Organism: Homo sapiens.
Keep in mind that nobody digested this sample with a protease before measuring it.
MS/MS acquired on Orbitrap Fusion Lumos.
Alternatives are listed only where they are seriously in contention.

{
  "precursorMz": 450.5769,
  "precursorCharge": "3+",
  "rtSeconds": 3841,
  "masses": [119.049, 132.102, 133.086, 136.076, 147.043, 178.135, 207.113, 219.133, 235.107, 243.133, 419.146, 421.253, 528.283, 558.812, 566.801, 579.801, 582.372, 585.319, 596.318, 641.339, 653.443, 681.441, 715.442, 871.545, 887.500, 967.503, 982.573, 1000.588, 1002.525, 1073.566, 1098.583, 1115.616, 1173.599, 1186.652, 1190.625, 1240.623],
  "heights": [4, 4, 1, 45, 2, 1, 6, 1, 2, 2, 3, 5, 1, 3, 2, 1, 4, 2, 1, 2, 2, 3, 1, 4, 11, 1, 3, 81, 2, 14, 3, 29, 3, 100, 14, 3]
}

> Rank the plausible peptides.
- YADERLRINSL, confident

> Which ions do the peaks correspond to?
132.102 = y1, 219.133 = y2, 715.442 = y6, 871.545 = y7, 1000.588 = y8, 1115.616 = y9, 1186.652 = y10, 235.107 = b2, 982.573 = y8-H2O, 1098.583 = y9-NH3, 585.319 = y10-NH3++, 207.113 = a2, 136.076 = immonium Y

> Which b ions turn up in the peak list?
b2.

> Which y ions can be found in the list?
y1, y2, y6, y7, y8, y9 and y10.